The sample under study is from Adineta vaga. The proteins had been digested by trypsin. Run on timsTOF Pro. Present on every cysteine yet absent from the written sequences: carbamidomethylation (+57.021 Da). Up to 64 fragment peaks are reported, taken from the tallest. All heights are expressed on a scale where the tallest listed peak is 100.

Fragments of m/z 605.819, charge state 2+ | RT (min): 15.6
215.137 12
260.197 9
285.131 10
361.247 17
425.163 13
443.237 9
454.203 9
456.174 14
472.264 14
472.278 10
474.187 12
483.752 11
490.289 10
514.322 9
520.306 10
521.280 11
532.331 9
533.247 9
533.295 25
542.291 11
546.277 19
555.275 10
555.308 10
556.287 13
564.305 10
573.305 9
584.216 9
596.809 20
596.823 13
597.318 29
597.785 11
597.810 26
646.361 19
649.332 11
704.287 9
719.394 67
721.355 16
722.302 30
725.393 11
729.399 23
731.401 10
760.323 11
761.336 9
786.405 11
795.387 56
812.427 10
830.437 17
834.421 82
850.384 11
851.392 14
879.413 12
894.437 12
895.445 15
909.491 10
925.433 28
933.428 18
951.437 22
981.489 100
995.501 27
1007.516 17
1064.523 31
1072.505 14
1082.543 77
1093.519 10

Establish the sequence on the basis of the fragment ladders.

The precursor has m/z 605.819 and charge 2+, which gives a neutral mass of 1209.623 Da.

We read the y series from the C-terminus, starting from water plus a proton (19.018):
y2 260.197: +241.179 = a gap, perhaps K + L/I
y3 361.247: +101.050 = T
y4 490.289: +129.042 = E
y6 719.394: +229.105 = a gap, perhaps Q + T
y7 834.421: +115.027 = D
y8 981.489: +147.068 = F
y9 1082.543: +101.054 = T
Gap between the last y ion and the whole peptide (MH+): 128.09 = K

b ladder (N-terminus first), start = proton (1.007):
b(n) 721.355: +720.348 = a gap of unknown composition
b(n) 850.384: +129.029 = E
b(n) 951.437: +101.053 = T
b(n) 1064.523: +113.086 = L/I
Final b -> MH+ less water: 128.10 = K

Result: KTFD<229.105>ETLK, incomplete where a mass is shown. Leu and Ile weigh the same, so both are written L.

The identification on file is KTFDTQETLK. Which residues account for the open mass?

229.105 Da is TQ, whose residues add up to 229.106.
Whole peptide: calculated 1209.624 Da, measured 1209.623.

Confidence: very strong
Peak annotations:
m/z 260.197: y(2)
m/z 361.247: y(3)
m/z 490.289: y(4)
m/z 719.394: y(6)
m/z 834.421: y(7)
m/z 981.489: y(8)
m/z 1082.543: y(9)
m/z 721.355: b(6)
m/z 850.384: b(7)
m/z 951.437: b(8)
m/z 1064.523: b(9)
m/z 472.278: y(4)-H2O
m/z 933.428: b(8)-H2O
m/z 596.809: prec-H2O++
m/z 215.137: int. TL
m/z 474.187: int. DTQE